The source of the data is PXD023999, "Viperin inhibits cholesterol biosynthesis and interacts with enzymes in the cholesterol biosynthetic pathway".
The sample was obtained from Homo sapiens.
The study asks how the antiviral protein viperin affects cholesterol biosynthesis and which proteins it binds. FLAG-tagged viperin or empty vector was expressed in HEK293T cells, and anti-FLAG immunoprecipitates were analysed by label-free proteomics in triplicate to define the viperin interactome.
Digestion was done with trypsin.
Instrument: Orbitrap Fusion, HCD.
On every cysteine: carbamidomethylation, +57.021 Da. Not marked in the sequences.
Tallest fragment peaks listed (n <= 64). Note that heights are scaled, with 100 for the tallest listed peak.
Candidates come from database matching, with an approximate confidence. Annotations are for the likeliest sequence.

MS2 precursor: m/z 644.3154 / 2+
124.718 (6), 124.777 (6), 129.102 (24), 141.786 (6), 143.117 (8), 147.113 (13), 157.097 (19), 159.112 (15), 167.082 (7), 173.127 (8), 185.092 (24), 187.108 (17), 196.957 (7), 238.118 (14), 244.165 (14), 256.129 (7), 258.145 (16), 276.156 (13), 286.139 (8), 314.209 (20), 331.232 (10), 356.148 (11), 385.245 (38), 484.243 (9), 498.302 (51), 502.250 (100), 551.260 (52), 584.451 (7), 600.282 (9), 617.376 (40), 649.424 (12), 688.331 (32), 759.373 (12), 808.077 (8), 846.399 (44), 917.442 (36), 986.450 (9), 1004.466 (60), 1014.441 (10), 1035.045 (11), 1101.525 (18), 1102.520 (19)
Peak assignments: 502.25 = y4+, 1004.47 = y9+, 551.26 = y10++, 846.40 = y7+, 917.44 = y8+, 688.33 = y5+, 129.10 = y1-H2O+, 185.09 = internal SP, 157.10 = internal SP-CO, 1102.52 = y10+ iso1, 1101.53 = y10+, 187.11 = b2+, 258.15 = y2-H2O+, 159.11 = a2+, 238.12 = internal PSA-H2O, 147.11 = y1+, 276.16 = y2+, 759.37 = y6+, 356.15 = internal PEE, 986.45 = y9-H2O+, 484.24 = y4-H2O+, 600.28 = internal PSASAW, 167.08 = internal SP-H2O, 256.13 = internal PSA
ID: VSPSASAWPEEK
Probability correct: 99%
Modifications: none | Precursor mass error: +1.5 ppm | Backbone bonds with an ion: 9 of 11 | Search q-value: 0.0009 | Protein: Glutaminyl-peptide cyclotransferase (QPCT, Q16769) | Protein positions: 29-40 | Organism: Homo sapiens | Neutral mass: 1286.616 Da | Peptide ends: one end was not made by the enzyme | Order not fixed by the main ion series: V1-S2, P9-E10